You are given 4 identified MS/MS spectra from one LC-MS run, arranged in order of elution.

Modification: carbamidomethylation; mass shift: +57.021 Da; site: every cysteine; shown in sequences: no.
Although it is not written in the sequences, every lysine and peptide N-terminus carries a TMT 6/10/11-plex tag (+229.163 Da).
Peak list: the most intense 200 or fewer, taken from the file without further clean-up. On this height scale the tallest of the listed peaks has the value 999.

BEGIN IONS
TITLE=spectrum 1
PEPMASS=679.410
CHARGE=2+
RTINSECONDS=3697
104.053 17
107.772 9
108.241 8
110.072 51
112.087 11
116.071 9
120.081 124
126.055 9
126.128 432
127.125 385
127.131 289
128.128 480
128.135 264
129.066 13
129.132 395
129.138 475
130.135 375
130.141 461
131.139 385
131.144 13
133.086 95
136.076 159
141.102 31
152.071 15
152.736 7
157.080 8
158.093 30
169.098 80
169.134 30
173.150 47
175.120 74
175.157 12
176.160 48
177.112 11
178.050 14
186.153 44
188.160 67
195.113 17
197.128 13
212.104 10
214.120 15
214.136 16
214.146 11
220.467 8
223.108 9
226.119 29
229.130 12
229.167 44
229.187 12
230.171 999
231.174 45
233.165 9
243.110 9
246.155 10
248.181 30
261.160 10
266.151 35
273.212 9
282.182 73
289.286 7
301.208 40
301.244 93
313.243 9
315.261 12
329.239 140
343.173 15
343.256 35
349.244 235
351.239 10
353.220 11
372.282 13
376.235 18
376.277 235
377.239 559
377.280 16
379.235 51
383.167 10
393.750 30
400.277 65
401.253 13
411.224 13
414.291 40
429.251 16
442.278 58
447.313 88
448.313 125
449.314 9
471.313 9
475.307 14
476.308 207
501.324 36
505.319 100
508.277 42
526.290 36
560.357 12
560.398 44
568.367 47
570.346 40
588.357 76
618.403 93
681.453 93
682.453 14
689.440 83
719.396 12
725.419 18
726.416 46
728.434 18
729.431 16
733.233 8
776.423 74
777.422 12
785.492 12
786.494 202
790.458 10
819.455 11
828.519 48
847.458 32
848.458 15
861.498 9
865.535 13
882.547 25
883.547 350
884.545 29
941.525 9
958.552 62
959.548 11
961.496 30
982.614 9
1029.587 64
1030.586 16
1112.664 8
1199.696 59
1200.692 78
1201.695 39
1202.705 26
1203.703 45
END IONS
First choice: VAPALFIGNAR
Certainty: probable
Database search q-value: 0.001 | Source protein: Dual specificity phosphatase 28 (Dusp28, Q8BTR5) | Residues whose order the peaks leave open: I7-N9
What each peak is: immonium R-17 (112.087); immonium F (120.081); reporter (126.128); reporter (127.125); reporter (127.131); reporter (128.128); reporter (128.135); reporter (129.132); reporter (129.138); reporter (130.135); reporter (130.141); reporter (131.139); reporter (131.144); y1-17 (158.093); y1 (175.120); y2-17 (229.130); tag ion (230.171); tag ion 13C (231.174); y2 (246.155); a1 (301.244); b1 (329.239); y3-17 (343.173); a2 (372.282); b2 (400.277); b4 (568.367); b5 (681.453); b5 13C (682.453); y7 (790.458); b6 (828.519); y8 (861.498); y9-17 (941.525); y9 (958.552); y9 13C (959.548); y10 (1029.587); y10 13C (1030.586); b9 (1112.664)
Probably mixed in: FVPPALEK, 2+, precursor 679.93. Ions: y1 (376.277); b2 (476.308); y2 (505.319); y3 (618.403); y4 (689.440); y5 (786.494); y6 (883.547); y7 (982.614)

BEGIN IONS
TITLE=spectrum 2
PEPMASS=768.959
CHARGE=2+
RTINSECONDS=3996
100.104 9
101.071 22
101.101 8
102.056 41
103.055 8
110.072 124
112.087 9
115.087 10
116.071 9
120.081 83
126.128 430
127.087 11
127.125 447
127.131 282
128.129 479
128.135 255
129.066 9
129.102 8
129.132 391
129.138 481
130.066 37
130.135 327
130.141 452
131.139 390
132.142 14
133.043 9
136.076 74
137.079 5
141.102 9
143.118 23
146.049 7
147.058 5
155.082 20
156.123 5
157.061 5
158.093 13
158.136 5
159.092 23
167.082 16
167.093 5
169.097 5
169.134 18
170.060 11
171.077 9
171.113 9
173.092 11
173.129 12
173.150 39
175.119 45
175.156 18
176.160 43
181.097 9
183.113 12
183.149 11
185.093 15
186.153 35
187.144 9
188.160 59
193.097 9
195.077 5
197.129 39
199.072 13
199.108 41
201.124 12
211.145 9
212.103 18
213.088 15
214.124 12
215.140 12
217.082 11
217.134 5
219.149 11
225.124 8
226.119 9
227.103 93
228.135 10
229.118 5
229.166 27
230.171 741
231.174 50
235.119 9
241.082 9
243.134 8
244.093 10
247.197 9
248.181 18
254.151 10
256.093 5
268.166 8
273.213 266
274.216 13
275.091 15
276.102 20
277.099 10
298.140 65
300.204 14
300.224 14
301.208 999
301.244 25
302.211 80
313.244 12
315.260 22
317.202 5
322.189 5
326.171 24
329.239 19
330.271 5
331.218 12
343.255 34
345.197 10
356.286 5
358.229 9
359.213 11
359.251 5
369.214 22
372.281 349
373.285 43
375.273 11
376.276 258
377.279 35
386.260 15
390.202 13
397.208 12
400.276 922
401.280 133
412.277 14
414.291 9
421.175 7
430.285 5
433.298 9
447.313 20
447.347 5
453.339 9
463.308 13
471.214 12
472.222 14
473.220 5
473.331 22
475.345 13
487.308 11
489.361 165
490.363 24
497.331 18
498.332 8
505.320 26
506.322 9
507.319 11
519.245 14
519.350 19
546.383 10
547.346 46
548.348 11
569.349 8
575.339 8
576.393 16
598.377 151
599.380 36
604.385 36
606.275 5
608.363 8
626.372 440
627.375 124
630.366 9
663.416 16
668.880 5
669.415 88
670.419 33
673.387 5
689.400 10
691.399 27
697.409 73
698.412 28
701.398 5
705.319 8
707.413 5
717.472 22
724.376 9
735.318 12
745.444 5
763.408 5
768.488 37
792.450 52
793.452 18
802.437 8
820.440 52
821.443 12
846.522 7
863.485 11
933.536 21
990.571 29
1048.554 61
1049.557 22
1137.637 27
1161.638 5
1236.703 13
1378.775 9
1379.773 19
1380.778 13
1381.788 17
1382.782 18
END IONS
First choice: AGLDSFLDIK
Certainty: probable
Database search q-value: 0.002 | Source protein: Coiled-coil domain-containing protein 73 (Ccdc73, Q8CDM4) | Residues whose order the peaks leave open: L3-F6
What each peak is: immonium F (120.081); reporter (126.128); reporter (127.125); reporter (127.131); reporter (128.129); reporter (128.135); reporter (129.132); reporter (129.138); reporter (130.135); reporter (130.141); reporter (131.139); reporter 13C (132.142); tag ion (230.171); tag ion 13C (231.174); a1 (273.213); a1 13C (274.216); b1 (301.208); b1 13C (302.211); b2 (358.229); y1-17 (359.251); y1 (376.276); y1 13C (377.279); y2 (489.361); y2 13C (490.363); y3 (604.385); y4 (717.472); a6 (792.450); a6 13C (793.452); b6-18 (802.437); b6 (820.440); b6 13C (821.443); y5-18 (846.522); b8 (1048.554); b8 13C (1049.557); b9 (1161.638); y9 (1236.703)

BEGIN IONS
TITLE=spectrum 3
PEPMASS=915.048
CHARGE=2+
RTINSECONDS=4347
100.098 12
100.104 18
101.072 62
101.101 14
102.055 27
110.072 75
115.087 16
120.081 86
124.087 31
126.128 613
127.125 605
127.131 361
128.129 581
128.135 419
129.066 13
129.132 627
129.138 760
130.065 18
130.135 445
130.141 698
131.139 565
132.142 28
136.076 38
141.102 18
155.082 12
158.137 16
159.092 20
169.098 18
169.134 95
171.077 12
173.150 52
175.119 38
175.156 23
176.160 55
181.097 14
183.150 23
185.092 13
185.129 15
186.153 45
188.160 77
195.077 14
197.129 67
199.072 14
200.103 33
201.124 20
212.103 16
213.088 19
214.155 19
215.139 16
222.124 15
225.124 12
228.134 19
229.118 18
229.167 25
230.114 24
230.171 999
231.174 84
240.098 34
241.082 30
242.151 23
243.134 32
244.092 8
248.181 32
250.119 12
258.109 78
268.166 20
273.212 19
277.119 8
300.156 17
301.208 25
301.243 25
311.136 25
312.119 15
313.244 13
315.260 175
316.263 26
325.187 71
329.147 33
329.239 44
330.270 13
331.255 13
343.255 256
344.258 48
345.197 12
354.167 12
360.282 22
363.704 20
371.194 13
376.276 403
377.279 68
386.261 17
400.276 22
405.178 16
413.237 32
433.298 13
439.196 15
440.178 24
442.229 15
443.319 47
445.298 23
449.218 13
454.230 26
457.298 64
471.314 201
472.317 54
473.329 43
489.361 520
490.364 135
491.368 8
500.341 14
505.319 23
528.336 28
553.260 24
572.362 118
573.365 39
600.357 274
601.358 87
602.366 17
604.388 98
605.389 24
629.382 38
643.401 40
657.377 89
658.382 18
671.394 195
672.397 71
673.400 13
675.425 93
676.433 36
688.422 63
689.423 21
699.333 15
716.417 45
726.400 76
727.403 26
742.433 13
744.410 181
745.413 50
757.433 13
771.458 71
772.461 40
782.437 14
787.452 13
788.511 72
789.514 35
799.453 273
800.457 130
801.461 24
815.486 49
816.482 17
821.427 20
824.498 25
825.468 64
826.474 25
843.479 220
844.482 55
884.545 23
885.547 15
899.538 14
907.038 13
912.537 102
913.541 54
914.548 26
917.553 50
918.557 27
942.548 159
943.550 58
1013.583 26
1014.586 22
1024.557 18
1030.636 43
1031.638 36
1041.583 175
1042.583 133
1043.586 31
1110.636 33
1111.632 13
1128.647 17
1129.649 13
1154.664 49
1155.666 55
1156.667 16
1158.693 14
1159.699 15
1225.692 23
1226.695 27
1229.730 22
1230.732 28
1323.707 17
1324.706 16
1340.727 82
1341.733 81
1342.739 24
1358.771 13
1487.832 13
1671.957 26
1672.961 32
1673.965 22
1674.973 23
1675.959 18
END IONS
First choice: LQEAQLELADIK
Certainty: secure
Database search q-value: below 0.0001 | Source protein: Protein phosphatase 1 regulatory subunit 12B (Ppp1r12b, Q8BG95) | Residues whose order the peaks leave open: none
What each peak is: immonium Q (101.072); immonium E (102.055); reporter (126.128); reporter (127.125); reporter (127.131); reporter (128.129); reporter (128.135); reporter (129.132); reporter (129.138); reporter (130.135); reporter (130.141); reporter (131.139); reporter 13C (132.142); internal LA (185.129); internal AQ (200.103); internal DI-28 (201.124); internal QL-28 (214.155); internal LE-28 (215.139); internal LE-18 (225.124); internal DI (229.118); internal QE-28 (230.114); tag ion (230.171); tag ion 13C (231.174); internal QE-18 (240.098); internal QL (242.151); internal LE (243.134); internal QE (258.109); internal LAD (300.156); internal QEA-18 (311.136); a1 (315.260); a1 13C (316.263); internal QEA (329.147); b1 (343.255); b1 13C (344.258); internal QLE (371.194); y1 (376.276); y1 13C (377.279); internal EAQL (442.229); a2 (443.319); b2 (471.314); b2 13C (472.317); y2 (489.361); y2 13C (490.364); y2 13C2 (491.368); a3 (572.362); a3 13C (573.365); b3 (600.357); b3 13C (601.358); b3 13C2 (602.366); y3 (604.388); y3 13C (605.389); a4 (643.401); b4 (671.394); b4 13C (672.397); b4 13C2 (673.400); y4 (675.425); y4 13C (676.433); a5 (771.458); a5 13C (772.461); y5 (788.511); y5 13C (789.514); b5 (799.453); b5 13C (800.457); b5 13C2 (801.461); a6 (884.545); a6 13C (885.547); y6-18 (899.538); b6 (912.537); b6 13C (913.541); b6 13C2 (914.548); y6 (917.553); y6 13C (918.557); a7 (1013.583); a7 13C (1014.586); b7-17 (1024.557); y7 (1030.636); y7 13C (1031.638); b7 (1041.583); b7 13C (1042.583); b7 13C2 (1043.586); b8 (1154.664); b8 13C (1155.666); b8 13C2 (1156.667); y8 (1158.693); y8 13C (1159.699); b9 (1225.692); b9 13C (1226.695); y9 (1229.730); y9 13C (1230.732); b10-17 (1323.707); b10-17 13C (1324.706); b10 (1340.727); b10 13C (1341.733); b10 13C2 (1342.739); y10 (1358.771)

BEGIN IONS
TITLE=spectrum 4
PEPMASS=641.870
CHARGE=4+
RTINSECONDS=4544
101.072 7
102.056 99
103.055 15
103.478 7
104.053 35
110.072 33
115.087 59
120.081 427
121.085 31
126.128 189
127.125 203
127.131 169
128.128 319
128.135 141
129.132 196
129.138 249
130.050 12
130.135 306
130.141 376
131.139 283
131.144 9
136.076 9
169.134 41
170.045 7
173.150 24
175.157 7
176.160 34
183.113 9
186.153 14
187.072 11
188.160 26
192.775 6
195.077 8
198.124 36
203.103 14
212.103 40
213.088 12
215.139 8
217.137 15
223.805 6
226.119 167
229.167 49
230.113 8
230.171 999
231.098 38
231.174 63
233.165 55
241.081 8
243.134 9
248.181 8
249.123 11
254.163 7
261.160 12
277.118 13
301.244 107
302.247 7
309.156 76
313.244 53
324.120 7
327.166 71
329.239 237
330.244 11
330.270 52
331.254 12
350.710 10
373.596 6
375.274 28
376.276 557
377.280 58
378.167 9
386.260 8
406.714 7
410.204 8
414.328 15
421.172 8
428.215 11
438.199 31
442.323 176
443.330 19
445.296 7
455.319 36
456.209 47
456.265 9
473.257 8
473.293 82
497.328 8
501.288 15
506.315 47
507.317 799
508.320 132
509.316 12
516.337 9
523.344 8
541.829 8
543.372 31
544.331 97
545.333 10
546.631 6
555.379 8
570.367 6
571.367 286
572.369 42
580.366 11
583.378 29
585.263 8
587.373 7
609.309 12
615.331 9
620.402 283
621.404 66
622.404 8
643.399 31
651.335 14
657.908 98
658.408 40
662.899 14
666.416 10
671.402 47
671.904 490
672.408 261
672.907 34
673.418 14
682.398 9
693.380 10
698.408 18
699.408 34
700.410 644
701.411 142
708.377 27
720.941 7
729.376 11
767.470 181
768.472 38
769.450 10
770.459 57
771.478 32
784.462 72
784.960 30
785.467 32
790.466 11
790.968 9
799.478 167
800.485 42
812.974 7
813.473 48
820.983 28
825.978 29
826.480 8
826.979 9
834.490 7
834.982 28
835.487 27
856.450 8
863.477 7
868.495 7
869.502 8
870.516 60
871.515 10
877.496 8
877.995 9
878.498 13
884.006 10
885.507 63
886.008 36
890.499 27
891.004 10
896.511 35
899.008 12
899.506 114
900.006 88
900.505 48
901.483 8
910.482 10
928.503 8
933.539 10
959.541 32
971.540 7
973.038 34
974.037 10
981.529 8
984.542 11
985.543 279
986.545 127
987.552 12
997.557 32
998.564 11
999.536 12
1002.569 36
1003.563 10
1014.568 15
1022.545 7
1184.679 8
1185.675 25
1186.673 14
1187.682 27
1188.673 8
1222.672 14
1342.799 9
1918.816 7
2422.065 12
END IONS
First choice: VLEEVADKPQTEFLMK
Certainty: probable
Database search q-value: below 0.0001 | Source protein: Tripartite motif-containing protein 72 (Trim72, Q1XH17) | Residues whose order the peaks leave open: P9-Q10
What each peak is: immonium Q (101.072); immonium E (102.056); immonium M (104.053); immonium F (120.081); immonium F 13C (121.085); reporter (126.128); reporter (127.125); reporter (127.131); reporter (128.128); reporter (128.135); reporter (129.132); reporter (129.138); reporter (130.135); reporter (130.141); reporter (131.139); reporter (131.144); internal AD (187.072); internal PQ-28 (198.124); internal TE-28 (203.103); internal QT-18 (212.103); internal TE-18 (213.088); internal LE-28 (215.139); internal PQ (226.119); internal QT (230.113); tag ion (230.171); internal TE (231.098); tag ion 13C (231.174); internal FL-28 (233.165); internal LE (243.134); internal EF-28 (249.123); y2^2 (254.163); internal FL (261.160); internal EF (277.118); a1 (301.244); a1 13C (302.247); internal PQT-18 (309.156); internal PQT (327.166); b1 (329.239); b1 13C (330.244); y1 (376.276); y1 13C (377.280); internal TEF (378.167); a2 (414.328); b2 (442.323); b2 13C (443.330); internal DK-28 (445.296); internal KP (455.319); internal PQTE (456.209); internal DK (473.293); y2 (507.317); y2 13C (508.320); a3 (543.372); internal ADK (544.331); internal ADK 13C (545.333); b3 (571.367); b3 13C (572.369); internal KPQ (583.378); y3 (620.402); y3 13C (621.404); y3 13C2 (622.404); internal VADK (643.399); b8-18^2 (662.899); b8^2 (671.904); b8^2 13C (672.408); b8^2 13C2 (672.907); b4-18 (682.398); internal DKPQ (698.408); b4 (700.410); b4 13C (701.411); y4 (767.470); y4 13C (768.472); a5 (771.478); b10^2 (784.462); b10^2 13C (784.960); b10^2 13C2 (785.467); y9^2 (790.466); y9^2 13C (790.968); b5 (799.478); b5 13C (800.485); b11-18^2 (825.978); b11-18^2 13C (826.480); b11-18^2 13C2 (826.979); b11^2 (834.982); b11^2 13C (835.487); b6 (870.516); b6 13C (871.515); y5-18 (878.498); b12-18^2 (890.499); b12-18^2 13C (891.004); y5 (896.511); b12^2 (899.506); b12^2 13C (900.006); b12^2 13C2 (900.505); b13^2 (973.038); b7 (985.543); b7 13C (986.545); b7 13C2 (987.552); y6 (997.557); y6 13C (998.564); y8 (1222.672); b8 (1342.799)

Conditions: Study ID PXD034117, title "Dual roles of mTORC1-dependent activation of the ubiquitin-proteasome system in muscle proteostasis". Origin (species): Mus musculus. Proteomics of mouse muscle with chronic mTORC1 stimulation through muscle-specific Tsc1 deletion, with or without PKB/Akt stimulation, compared with controls. The study tests how mTORC1 drives ubiquitin-proteasome system stimulation and muscle atrophy. Recorded for this sample: material: skeletal muscle. Peptides were generated by digestion with trypsin. The peptides were measured on Q Exactive HF.